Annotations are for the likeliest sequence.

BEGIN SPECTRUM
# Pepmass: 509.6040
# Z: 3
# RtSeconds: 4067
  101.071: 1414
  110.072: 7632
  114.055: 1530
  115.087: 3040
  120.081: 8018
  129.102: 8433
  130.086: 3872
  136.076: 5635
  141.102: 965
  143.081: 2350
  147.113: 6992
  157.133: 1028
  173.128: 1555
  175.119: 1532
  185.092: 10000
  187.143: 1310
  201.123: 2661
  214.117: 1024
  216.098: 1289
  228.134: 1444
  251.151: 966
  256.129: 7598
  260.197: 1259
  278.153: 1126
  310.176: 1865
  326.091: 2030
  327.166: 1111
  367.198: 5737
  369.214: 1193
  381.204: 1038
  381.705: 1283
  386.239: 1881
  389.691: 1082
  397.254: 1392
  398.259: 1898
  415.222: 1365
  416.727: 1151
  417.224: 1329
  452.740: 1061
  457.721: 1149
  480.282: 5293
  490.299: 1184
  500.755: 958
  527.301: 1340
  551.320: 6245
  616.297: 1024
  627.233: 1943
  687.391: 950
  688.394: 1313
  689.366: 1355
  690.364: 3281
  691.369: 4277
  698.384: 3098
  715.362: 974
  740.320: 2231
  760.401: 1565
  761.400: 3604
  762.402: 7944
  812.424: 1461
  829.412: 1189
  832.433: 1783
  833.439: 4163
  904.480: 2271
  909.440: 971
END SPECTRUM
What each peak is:
147.113  y1 +K
310.176  y2 +Y
367.198  y3 +G
480.282  y4 +L
551.320  y5 +A
698.384  y6 +F
812.424  y7 +N
386.239  b3 +(+57.02)-SKL
715.362  b6 +SQN
829.412  b7 +N
129.102  y1-H2O
130.086  y1-NH3
909.440  y8-NH3
256.129  b2-NH3
369.214  b3-NH3
228.134  b4-H2O 2+
101.071  Q immonium
120.081  F immonium
136.076  Y immonium
Call: (+57.02)-SKLSQNNFALGYK - tentative; else SK(+57.02)LSQNNFALGYK - speculative
Measured neutral mass: 1525.790 Da

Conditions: This sample is of Mus musculus origin. Enzymatic digestion was performed using trypsin.